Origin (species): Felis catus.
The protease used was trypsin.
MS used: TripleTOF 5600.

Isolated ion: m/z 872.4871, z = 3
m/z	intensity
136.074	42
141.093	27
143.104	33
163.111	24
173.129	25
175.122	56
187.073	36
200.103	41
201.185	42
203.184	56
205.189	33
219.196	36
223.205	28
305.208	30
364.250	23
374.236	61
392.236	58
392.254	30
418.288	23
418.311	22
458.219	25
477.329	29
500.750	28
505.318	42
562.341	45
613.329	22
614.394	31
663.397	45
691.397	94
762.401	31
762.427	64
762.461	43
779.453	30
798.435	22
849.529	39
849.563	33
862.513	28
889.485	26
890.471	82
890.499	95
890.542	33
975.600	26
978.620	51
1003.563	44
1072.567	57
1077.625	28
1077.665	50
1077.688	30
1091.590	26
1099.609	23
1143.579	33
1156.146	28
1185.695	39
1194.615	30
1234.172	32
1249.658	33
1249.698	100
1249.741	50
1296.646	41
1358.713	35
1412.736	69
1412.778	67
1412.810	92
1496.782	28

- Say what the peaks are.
  175.122 (y1 +R) | 849.529 (y4 +ELK[iTRAQ8plex]) | 1077.665 (y6 +VE) | 1249.698 (y8 +GD) | 1412.778 (y9 +Y) | 562.341 (b3 +[iTRAQ8plex]-SLG) | 691.397 (b4 +E) | 762.427 (b5 +A) | 890.499 (b6 +Q) | 1003.563 (b7 +L) | 798.435 (y11-NH3²⁺) | 1185.695 (b9-H2O) | 364.250 (a1) | 477.329 (a2) | 663.397 (a4) | 136.074 (Y immonium)

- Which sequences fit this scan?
  1. [iTRAQ8plex]-SLGEAQLSLYGDVEELK[iTRAQ8plex]R, 99%

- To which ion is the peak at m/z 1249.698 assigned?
  The ion y8 accounts for m/z 1249.698: the last 8 residues (GDVEELKR), charge 1+.

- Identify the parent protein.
  Cytoskeleton associated protein 4 (CKAP4, A0ABI7ZVG0), residues 458 to 475.